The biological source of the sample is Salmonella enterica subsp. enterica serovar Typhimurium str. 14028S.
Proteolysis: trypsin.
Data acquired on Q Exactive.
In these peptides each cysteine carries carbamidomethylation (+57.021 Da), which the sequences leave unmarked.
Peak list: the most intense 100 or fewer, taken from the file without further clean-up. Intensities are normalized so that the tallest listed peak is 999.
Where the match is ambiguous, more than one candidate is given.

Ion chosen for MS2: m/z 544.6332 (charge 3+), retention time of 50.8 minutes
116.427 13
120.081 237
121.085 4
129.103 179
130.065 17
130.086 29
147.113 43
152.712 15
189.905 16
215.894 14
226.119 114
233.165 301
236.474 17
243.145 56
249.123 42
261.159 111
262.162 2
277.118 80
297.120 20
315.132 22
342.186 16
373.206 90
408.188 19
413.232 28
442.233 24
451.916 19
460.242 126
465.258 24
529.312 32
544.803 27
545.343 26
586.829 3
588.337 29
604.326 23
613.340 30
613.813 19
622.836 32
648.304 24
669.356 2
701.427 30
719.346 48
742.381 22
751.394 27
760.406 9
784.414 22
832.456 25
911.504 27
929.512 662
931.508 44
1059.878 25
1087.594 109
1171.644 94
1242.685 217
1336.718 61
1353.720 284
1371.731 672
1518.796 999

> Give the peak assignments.
1518.796  y13
1371.731  y12
929.512  y8
233.165  a2
1353.720  y12-H2O
120.081  Imm-F
1242.685  y11
129.103  y1-H2O
460.242  y4
261.159  b2
1171.644  y10
373.206  y3
277.118  internal FE
243.145  b2-H2O
147.113  y1
249.123  internal FE-CO
529.312  y9++
613.340  y11-NH3++
701.427  y6
588.337  y5
130.086  y1-NH3
751.394  y13-NH3++
911.504  y8-H2O
832.456  y7
442.233  y4-H2O
465.258  y8++
315.132  internal EAN
297.120  internal EAN-H2O
342.186  internal PML
121.085  Imm-F M+1
586.829  b10++
262.162  b2 M+1

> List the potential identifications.
1. IFEANKPMLKSPEK (almost certain)

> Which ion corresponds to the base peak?
Peak m/z 1518.796 -> y13: the last 13 residues (FEANKPMLKSPEK), charge 1+.

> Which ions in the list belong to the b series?
b2 and b10.

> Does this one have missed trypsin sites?
1 in total, after K10.

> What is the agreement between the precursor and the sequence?
By calculation the m/z is 544.6324, which means an error of +1.5 ppm.